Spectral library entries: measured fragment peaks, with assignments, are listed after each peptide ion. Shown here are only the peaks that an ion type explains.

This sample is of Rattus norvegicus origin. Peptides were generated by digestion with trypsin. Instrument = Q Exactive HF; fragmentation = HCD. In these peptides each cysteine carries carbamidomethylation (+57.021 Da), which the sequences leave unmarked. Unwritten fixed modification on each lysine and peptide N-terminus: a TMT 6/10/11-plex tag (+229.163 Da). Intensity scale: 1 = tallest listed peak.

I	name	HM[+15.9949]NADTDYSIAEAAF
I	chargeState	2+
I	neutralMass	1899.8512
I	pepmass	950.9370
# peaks
136.0757/0.090 = Imm-Y,166.0866/0.087 = y1,185.1288/0.044 = int(IA),201.0872/0.140 = int(AE),230.1709/0.076 = tag ion,237.1240/0.066 = y2,
272.1244/0.188 = int(AEA),343.1612/0.053 = int(AEAA),367.2290/0.040 = b1,506.7227/0.042 = b7-H2O^2,515.7272/0.421 = b7^2,597.2584/0.253 = b8^2,
631.7705/1.000 = b9-H2O^2,640.7754/0.447 = b9^2,688.3123/0.259 = b10-H2O^2,697.3116/0.066 = b10^2,699.3464/0.049 = b4,732.8363/0.149 = b11^2,
797.3555/0.078 = b12^2,814.3682/0.087 = b5,915.4151/0.039 = b6,1030.4474/0.131 = b7,1193.5135/0.076 = b8,1262.5277/0.110 = b9-H2O,
1280.5449/0.104 = b9,1393.6156/0.039 = b10,1394.6129/0.041 = b10 13C
Assignment confidence: almost certain, 99%